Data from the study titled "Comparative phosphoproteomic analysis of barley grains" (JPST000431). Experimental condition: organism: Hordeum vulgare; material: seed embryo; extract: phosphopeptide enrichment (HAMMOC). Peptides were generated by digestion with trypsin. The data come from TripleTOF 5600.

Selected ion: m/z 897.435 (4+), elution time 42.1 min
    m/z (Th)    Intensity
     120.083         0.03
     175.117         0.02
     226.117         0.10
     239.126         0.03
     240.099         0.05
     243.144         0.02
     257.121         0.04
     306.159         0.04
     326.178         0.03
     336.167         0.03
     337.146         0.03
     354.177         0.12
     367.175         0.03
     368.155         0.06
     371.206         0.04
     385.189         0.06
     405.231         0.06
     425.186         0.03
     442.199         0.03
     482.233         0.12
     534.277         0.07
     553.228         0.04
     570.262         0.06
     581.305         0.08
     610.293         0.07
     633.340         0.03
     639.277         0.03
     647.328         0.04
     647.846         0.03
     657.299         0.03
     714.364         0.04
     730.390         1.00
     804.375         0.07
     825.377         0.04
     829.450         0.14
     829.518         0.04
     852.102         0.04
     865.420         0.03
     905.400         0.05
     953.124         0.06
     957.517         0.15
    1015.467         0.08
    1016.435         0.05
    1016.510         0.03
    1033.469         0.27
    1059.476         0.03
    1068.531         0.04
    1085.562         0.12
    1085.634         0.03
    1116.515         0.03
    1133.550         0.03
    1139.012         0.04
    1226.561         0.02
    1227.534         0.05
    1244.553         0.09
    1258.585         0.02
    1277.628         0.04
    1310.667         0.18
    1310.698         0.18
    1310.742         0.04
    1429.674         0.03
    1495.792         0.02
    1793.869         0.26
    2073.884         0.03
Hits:
#1 QQQGQSFTQPQQQQSQSFGQPQQQVPVEVMR | 0.99
Mods: none | Formula: C151H236N48O52S | Calculated mass: 3585.7019 Da | Backbone bonds with an ion: 21 of 30 | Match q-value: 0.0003 | Order taken from the database: P10-Q11, Q12-F18, G19-Q20, P21-Q22
Fragment assignments: 120.08 = Imm-F | 175.12 = y1 | 226.12 = internal QP | 240.10 = b2-NH3 | 257.12 = b2 | 306.16 = y2 | 354.18 = internal QPQ | 367.18 = b3-H2O | 368.16 = b3-NH3 | 385.19 = b3 | 405.23 = y3 | 425.19 = b4-NH3 | 442.20 = b4 | 482.23 = internal QPQQ | 534.28 = y4 | 553.23 = b5-NH3 | 570.26 = b5 | 581.31 = internal PQQQV | 610.29 = internal PQQQQ | 633.34 = y5 | 639.28 = b6-H2O | 647.33 = y11-NH3++ | 657.30 = b6 | 730.39 = y6 | 804.38 = b7 | 829.45 = y7 | 865.42 = y30++++ | 905.40 = b8 | 957.52 = y8 | 1015.47 = b9-H2O | 1016.44 = b9-NH3 | 1033.47 = b9 | 1068.53 = y9-NH3 | 1085.56 = y9 | 1258.59 = b11 | 1277.63 = y22++ | 1310.70 = y11 | 1495.79 = y13 | 1793.87 = precursor++